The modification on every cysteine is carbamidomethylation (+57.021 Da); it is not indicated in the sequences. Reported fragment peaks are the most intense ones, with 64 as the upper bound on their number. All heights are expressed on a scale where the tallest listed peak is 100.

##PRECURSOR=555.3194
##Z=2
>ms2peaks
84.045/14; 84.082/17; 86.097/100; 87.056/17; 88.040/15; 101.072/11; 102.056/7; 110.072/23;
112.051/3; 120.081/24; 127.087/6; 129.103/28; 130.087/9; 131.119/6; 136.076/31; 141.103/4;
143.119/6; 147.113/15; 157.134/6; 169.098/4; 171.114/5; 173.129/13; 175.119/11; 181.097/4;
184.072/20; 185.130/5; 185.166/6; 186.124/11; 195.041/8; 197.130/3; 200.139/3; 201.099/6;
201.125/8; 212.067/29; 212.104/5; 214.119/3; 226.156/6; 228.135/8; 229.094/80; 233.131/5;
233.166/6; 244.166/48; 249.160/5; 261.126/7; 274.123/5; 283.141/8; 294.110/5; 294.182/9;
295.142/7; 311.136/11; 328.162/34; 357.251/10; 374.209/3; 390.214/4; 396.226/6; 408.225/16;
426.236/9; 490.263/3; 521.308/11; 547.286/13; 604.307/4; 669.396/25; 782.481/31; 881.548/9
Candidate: NNVINPTLPK (99%)
Modifications: none
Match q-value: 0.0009
Organism: Mus musculus
Order not fixed by the main ion series: N5-T7
Fragment assignments:
- 147.11: y1
- 244.17: y2
- 357.25: y3
- 669.40: y6
- 782.48: y7
- 881.55: y8
- 229.09: b2
- 328.16: b3
- 129.10: y1-H2O
- 130.09: y1-NH3
- 226.16: y2-H2O
- 212.07: b2-NH3
- 311.14: b3-NH3
- 87.06: a1
- 201.10: a2
- 186.12: NV-CO internal
- 200.14: IN-CO internal
- 212.10: NP internal
- 214.12: NV internal
- 228.14: IN internal
- 426.24: INPT internal
- 84.08: immonium K-NH3
- 86.10: immonium L/I

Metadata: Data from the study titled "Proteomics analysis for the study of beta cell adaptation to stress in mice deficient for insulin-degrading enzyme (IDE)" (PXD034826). Sample organism: Mus musculus. Experimental condition: strain: NOD; material: pancreatic islets. For digestion, trypsin was used. The instrument in this experiment was timsTOF. Where isotope peaks gave a fragment's charge, it was converted to its singly charged m/z.